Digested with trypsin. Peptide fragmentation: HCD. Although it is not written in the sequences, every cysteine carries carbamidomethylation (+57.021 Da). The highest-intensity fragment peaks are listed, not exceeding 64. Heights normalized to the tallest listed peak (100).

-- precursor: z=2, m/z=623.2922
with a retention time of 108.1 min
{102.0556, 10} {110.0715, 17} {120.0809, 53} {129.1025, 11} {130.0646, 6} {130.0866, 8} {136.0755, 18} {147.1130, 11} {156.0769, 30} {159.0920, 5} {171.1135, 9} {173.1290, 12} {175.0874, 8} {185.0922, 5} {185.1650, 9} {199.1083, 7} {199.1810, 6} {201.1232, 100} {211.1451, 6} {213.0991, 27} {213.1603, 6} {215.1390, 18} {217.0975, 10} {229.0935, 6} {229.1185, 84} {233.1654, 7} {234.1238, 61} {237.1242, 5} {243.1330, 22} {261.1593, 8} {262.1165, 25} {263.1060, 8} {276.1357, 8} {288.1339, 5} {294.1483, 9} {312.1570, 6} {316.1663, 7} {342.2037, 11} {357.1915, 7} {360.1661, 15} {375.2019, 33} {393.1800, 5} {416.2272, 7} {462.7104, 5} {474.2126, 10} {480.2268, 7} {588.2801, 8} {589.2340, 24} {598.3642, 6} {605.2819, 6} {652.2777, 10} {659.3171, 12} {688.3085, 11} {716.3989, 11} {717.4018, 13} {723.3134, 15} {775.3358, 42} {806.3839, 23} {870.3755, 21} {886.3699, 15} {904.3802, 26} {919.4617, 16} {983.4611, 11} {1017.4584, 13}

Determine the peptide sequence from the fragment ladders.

Neutral precursor mass: 1244.570 Da, from m/z 623.2922 at charge 2+.

y series, read from the C-terminus, starting from water plus a proton (19.018):
y1 156.0769: +137.0591 = H
y2 213.0991: +57.0222 = G
y3 360.1661: +147.0670 = F
y4 474.2126: +114.0465 = N
y5 589.2340: +115.0214 = D
y6 688.3085: +99.0745 = V
y7 775.3358: +87.0273 = S
y8 904.3802: +129.0444 = E
y9 1017.4584: +113.0782 = L/I
How far from the last y ion to MH+? 228.12 = a mass that would fit D + L/I, or E + V

We read the b series from the N-terminus, starting from a proton (1.007):
b2 229.1185: +228.1112 = a mass that would fit D + L/I, or E + V, or M + P
b3 342.2037: +113.0852 = L/I

That gives [228.1112 Da]LESVDNFGH; these steps do not settle the rest. Mass does not tell L from I, so L stands for either.

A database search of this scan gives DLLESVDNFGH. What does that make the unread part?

228.1112: DL, 228.111 by calculation
The whole peptide comes to 1244.567 Da, against 1244.570 measured.

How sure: confident, 99%
Annotated peaks: 102.0556 is immonium E | 110.0715 is immonium H | 120.0809 is immonium F | 156.0769 is y1 | 201.1232 is a2 | 213.0991 is y2 | 215.1390 is int. LE-CO | 229.1185 is b2 | 234.1238 is int. NF-CO | 243.1330 is int. LE | 262.1165 is int. NF | 342.2037 is b3 | 360.1661 is y3 | 474.2126 is y4 | 589.2340 is y5 | 688.3085 is y6 | 775.3358 is y7 | 886.3699 is y8-H2O | 904.3802 is y8 | 1017.4584 is y9